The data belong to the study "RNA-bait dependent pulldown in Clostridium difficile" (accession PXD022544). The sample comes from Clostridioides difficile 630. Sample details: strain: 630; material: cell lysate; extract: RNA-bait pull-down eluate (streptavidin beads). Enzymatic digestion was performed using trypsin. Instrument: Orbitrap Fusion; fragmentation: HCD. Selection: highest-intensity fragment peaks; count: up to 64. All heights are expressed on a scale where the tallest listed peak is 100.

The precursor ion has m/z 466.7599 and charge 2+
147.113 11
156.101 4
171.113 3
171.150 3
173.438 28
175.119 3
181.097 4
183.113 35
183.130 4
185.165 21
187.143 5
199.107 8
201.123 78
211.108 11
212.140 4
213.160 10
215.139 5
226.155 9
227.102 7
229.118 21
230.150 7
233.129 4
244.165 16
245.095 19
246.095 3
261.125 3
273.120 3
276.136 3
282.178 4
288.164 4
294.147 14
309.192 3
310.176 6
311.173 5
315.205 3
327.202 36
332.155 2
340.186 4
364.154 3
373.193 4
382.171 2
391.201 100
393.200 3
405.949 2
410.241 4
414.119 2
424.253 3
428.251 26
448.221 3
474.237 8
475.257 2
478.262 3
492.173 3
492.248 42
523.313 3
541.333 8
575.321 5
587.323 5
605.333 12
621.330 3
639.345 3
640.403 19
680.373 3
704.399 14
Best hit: EVVITPM[+15.9949]K - 99%
Modified residues: oxidation on M7
Molecular formula: C41H73N9O13S
Precursor error: +0.4 ppm
Share of listed intensity explained: 71%
Cleavages seen: 6 of 7
Organism: Clostridioides difficile
Fragment assignments:
y3 391.201
a2 201.123
y4 492.248
y3-CH4SO 327.202
y4-CH4SO 428.251
internal VI-CO 185.165
b2 229.118
y6-CH4SO 640.403
internal PM[+15.9949] 245.095
y6 704.399
y2 294.147
y5 605.333
b2-H2O 211.108
y1 147.113
internal VI 213.160
y4-H2O 474.237
internal TP 199.107
y5-CH4SO 541.333
y2-CH4SO 230.150
b3-H2O 310.176
internal IT-CO 187.143
y5-H2O 587.323
internal IT 215.139
y3-H2O 373.193
internal TP-H2O 181.097
internal TP-CO 171.113
y2-H2O 276.136